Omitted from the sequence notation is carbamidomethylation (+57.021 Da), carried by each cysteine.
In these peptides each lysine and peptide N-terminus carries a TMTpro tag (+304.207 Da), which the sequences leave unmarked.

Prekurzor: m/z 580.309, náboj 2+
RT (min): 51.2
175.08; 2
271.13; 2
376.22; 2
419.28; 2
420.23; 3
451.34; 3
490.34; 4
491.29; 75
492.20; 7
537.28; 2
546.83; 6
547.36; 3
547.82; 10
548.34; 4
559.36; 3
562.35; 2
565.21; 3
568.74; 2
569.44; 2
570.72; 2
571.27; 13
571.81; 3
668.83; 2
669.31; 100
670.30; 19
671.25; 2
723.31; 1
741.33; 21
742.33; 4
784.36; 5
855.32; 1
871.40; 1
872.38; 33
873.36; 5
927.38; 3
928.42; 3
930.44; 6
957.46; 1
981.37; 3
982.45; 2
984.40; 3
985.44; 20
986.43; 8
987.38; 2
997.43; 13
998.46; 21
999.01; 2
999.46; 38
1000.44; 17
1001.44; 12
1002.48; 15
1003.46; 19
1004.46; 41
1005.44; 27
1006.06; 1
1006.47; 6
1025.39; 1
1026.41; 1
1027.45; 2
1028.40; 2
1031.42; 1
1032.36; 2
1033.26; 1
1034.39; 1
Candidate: ADSYMIR (confidence 95%)
Mods: only the fixed ones
Chemical formula: C44[13C]7H83N11[15N]2O15S
Calculated monoisotopic mass: 1158.6028 Da
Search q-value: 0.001
Species: Macaca mulatta
Observed mass: 1158.603 Da
Matched peaks: {"y1": 175.08, "y2-NH3": 271.13, "b1": 376.22, "y3": 419.28, "b2": 491.29, "b2 13C": 492.20, "y4-NH3": 565.21, "prec-H2O(2+)": 571.27, "y5": 669.31, "y5 13C": 670.30, "b4": 741.33, "b4 13C": 742.33, "y6": 784.36, "b5": 872.38, "b5 13C": 873.36, "b6": 985.44, "b6 13C": 986.43}

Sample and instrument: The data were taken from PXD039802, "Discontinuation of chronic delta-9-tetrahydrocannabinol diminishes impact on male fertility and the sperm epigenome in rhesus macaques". Origin (species): Macaca mulatta. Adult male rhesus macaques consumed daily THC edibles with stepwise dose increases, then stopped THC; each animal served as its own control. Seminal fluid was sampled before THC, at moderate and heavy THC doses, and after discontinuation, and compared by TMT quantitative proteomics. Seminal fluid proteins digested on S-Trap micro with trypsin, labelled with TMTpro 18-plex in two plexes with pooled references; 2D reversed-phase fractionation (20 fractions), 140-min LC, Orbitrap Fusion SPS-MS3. The sample: run type: fraction series; material: seminal fluid; mixed conditions: pre-THC, moderate THC, heavy THC and post-discontinuation samples plus pooled reference. Peptides were produced with trypsin as the protease. Spectra from Orbitrap Fusion. The fragment scans are low resolution (about ±0.5 m/z).